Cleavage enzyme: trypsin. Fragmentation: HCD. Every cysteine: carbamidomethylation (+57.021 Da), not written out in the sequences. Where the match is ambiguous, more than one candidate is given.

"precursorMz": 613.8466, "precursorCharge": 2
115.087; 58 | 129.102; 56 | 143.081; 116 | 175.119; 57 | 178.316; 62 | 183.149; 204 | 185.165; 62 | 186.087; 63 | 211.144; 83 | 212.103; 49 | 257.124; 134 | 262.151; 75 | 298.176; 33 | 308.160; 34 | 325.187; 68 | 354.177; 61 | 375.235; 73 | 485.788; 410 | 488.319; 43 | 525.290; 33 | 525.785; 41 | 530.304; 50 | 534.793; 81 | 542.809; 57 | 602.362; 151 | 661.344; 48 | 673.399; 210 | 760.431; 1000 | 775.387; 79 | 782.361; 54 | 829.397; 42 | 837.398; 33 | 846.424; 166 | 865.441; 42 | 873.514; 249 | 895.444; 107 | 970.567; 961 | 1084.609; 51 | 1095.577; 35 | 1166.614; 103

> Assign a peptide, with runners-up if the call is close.
AANPISANLISR (prob. 0.99)

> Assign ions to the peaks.
760.431 y7 | 970.567 y9 | 485.788 y9++ | 873.514 y8 | 673.399 y6 | 183.149 internal-PI-CO | 602.362 y5 | 257.124 b3 | 143.081 b2 | 211.144 internal-PI | 262.151 y2 | 375.235 y3 | 325.187 internal-NPI | 186.087 internal-AN | 354.177 b4 | 115.087 a2 | 175.119 y1 | 542.809 y10++ | 1084.609 y10 | 212.103 internal-NP | 488.319 y4 | 298.176 internal-PIS